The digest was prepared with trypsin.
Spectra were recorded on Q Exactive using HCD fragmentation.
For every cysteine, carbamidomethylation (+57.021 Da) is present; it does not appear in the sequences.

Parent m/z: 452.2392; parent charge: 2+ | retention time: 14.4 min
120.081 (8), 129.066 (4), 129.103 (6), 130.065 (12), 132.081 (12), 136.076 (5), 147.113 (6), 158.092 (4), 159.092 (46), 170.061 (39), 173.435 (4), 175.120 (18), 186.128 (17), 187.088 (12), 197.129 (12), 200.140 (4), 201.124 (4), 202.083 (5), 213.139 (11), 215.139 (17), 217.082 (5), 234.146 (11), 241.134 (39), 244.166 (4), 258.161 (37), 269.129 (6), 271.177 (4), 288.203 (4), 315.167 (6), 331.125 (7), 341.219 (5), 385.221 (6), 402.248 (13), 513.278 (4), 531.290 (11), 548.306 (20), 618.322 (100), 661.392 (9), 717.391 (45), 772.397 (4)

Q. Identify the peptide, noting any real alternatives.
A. WVSENLR
Probability: 99%
Could also be: n/a

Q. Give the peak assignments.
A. y1 = 175.120, y2 = 288.203, y3 = 402.248, y4 = 531.290, y5 = 618.322, y6 = 717.391, y1-NH3 = 158.092, y2-NH3 = 271.177, y3-NH3 = 385.221, y4-H2O = 513.278, a2 = 258.161, int SE = 217.082, int SEN = 331.125, imm(W) = 159.092

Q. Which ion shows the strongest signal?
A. The ion observed at m/z 618.322 is y5. It represents the last 5 residues (SENLR), charge 1+.

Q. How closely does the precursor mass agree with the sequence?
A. The error is +3.1 ppm, given a calculated m/z of 452.2378.